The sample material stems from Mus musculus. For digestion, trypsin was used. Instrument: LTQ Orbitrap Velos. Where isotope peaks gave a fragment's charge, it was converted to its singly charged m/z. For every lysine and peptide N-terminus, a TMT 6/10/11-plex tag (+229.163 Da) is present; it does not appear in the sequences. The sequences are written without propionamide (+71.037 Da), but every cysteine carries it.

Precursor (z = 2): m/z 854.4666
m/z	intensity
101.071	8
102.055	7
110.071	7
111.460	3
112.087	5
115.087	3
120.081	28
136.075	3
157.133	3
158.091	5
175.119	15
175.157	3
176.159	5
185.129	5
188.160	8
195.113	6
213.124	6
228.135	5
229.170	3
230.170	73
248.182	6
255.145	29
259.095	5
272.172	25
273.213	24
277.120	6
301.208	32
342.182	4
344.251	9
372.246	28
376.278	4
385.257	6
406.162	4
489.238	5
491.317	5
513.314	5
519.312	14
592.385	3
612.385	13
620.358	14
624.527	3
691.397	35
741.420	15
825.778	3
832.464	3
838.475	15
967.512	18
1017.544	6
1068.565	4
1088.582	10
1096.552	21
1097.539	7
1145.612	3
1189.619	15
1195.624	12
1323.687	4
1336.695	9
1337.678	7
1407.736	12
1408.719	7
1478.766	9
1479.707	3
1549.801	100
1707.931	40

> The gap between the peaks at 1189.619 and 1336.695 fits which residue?
The gap comes to 147.076. The residue that fits is phenylalanine (F), residue mass 147.068.

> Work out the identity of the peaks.
101.071 immonium Q | 102.055 immonium E | 112.087 immonium R-NH3 | 120.081 immonium F | 158.091 y1-NH3 | 175.119 y1 | 228.135 int(VQ) | 230.170 intact tag | 255.145 y2-NH3 | 259.095 int(EE) | 272.172 y2 | 273.213 a1 | 277.120 int(FE) | 301.208 b1 | 344.251 a2 | 372.246 b2 | 385.257 y3 | 406.162 int(FEE) | 491.317 a3 | 513.314 y4 | 519.312 b3 | 612.385 y5 | 620.358 b4 | 691.397 b5 | 741.420 y6 | 838.475 b6 | 967.512 b7 | 1017.544 y8 | 1068.565 a8 | 1088.582 y9 | 1096.552 b8 | 1189.619 y10 | 1195.624 b9 | 1323.687 b10 | 1336.695 y11 | 1407.736 y12 | 1707.931 precursor

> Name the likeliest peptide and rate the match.
AAFTAFEEVQLPR 0.99

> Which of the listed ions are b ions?
b1, b2, b3, b4, b5, b6, b7, b8, b9 and b10.

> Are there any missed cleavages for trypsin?
Zero.

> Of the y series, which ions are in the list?
y1, y2, y3, y4, y5, y6, y8, y9, y10, y11 and y12.

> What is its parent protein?
Coiled-coil domain-containing protein 124 (Ccdc124, Q9D8X2), residues 165 to 177.